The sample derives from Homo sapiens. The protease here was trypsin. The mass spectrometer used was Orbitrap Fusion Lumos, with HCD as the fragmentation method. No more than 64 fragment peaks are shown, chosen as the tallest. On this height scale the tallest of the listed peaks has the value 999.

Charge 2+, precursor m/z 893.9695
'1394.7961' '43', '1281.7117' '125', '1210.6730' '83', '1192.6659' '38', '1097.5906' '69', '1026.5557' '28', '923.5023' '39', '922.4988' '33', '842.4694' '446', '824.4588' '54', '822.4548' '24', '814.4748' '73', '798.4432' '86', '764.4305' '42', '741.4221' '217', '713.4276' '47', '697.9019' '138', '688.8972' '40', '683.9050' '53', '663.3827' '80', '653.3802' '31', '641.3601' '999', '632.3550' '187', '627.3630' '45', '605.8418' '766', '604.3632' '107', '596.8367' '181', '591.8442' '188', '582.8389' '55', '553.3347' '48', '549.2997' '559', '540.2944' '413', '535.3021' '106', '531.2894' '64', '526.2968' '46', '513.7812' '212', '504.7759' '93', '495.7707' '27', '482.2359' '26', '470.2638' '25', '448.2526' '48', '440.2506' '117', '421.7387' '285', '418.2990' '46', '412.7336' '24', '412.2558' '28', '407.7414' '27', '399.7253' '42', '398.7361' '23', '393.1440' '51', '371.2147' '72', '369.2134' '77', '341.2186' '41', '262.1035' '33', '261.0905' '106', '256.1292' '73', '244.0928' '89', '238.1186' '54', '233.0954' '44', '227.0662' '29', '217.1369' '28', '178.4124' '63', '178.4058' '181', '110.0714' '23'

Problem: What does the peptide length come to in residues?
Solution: Its length is 14 residues.

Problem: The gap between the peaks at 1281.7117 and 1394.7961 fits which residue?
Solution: The match is leucine or isoleucine (L/I): gap 113.0844, residue mass 113.0841.

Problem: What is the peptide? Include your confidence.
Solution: (tmtpro)-IGEHTPSALAIMEN
Assignment confidence: almost certain, 99%
Competing matches: -

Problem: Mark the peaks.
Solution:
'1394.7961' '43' b11, '1281.7117' '125' b10, '1210.6730' '83' b9, '1192.6659' '38' b9-H2O, '1097.5906' '69' b8, '1026.5557' '28' b7, '923.5023' '39' unknown, '922.4988' '33' unknown, '842.4694' '446' b5, '824.4588' '54' b5-H2O, '822.4548' '24' unknown, '814.4748' '73' a5, '798.4432' '86' unknown, '764.4305' '42' unknown, '741.4221' '217' b4, '713.4276' '47' a4, '697.9019' '138' b11++, '688.8972' '40' b11-H2O++, '683.9050' '53' unknown, '663.3827' '80' unknown, '653.3802' '31' unknown, '641.3601' '999' b10++, '632.3550' '187' b10-H2O++, '627.3630' '45' unknown, '605.8418' '766' b9++, '604.3632' '107' b3, '596.8367' '181' b9-H2O++, '591.8442' '188' unknown, '582.8389' '55' unknown, '553.3347' '48' internal-PSALAI, '549.2997' '559' b8++, '540.2944' '413' b8-H2O++, '535.3021' '106' unknown, '531.2894' '64' unknown, '526.2968' '46' unknown, '513.7812' '212' b7++, '504.7759' '93' b7-H2O++, '495.7707' '27' unknown, '482.2359' '26' unknown, '470.2638' '25' unknown, '448.2526' '48' unknown, '440.2506' '117' internal-PSALA, '421.7387' '285' unknown, '418.2990' '46' b1, '412.7336' '24' unknown, '412.2558' '28' unknown, '407.7414' '27' unknown, '399.7253' '42' unknown, '398.7361' '23' unknown, '393.1440' '51' y3, '371.2147' '72' unknown, '369.2134' '77' internal-PSAL, '341.2186' '41' unknown, '262.1035' '33' y2, '261.0905' '106' internal-ME, '256.1292' '73' internal-PSA, '244.0928' '89' y2-H2O, '238.1186' '54' internal-PSA-H2O, '233.0954' '44' internal-ME-CO, '227.0662' '29' unknown, '217.1369' '28' unknown, '178.4124' '63' unknown, '178.4058' '181' unknown, '110.0714' '23' Imm-H

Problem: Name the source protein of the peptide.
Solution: Fructose-bisphosphate aldolase A (ALDOA, P04075), residues 154 to 167.

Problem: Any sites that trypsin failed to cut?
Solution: No missed cleavages.